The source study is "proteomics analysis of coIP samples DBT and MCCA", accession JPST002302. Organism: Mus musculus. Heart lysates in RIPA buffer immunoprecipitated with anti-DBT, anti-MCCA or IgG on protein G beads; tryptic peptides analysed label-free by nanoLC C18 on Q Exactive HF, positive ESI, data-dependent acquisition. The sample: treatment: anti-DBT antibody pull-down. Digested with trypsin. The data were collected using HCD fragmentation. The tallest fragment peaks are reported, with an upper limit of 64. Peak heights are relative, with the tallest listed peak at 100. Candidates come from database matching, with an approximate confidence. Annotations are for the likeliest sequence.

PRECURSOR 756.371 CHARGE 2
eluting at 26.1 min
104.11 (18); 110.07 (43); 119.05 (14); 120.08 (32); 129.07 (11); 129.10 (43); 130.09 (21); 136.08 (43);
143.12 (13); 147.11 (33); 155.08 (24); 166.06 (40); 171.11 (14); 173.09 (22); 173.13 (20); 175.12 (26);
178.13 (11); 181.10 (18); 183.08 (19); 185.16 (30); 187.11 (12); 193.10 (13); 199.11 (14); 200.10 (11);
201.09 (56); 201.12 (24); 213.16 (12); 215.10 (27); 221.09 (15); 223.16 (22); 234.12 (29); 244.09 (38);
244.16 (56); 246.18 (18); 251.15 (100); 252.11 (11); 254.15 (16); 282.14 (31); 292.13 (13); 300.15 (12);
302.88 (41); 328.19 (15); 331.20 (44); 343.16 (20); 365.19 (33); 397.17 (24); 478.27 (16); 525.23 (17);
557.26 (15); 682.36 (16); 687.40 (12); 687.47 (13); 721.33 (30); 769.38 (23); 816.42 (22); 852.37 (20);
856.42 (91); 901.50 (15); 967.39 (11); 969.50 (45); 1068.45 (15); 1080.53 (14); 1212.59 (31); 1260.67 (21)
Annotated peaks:
120.08 immonium F
129.10 y1-H2O+
130.09 y1-NH3+
147.11 y1+
173.09 a2+
183.08 b2-H2O+
201.09 b2+
244.16 y2+
282.14 b3-H2O+
292.13 internal SGF
300.15 b3+
331.20 y3+
343.16 internal VDQ
397.17 b4-H2O+
478.27 y4+
525.23 b5-H2O+
682.36 y6+
769.38 y7+
856.42 y8+
969.50 y9+
1080.53 y10-NH3+
1212.59 y11+
Peptide: Q[Deamidated]AVDQISSGFFSPK
Confidence in the match: 99%
Mods: deamidation on Q1
Molecular formula: C68H102N16O23
Share of listed intensity explained: 42%
Protein: Glycogen phosphorylase, brain form (Pygb, Q8CI94)
Residues: 741-754
Protein's organism: Mus musculus
Residues the ladder does not order: Q1-A2, D4-Q5, G9-F10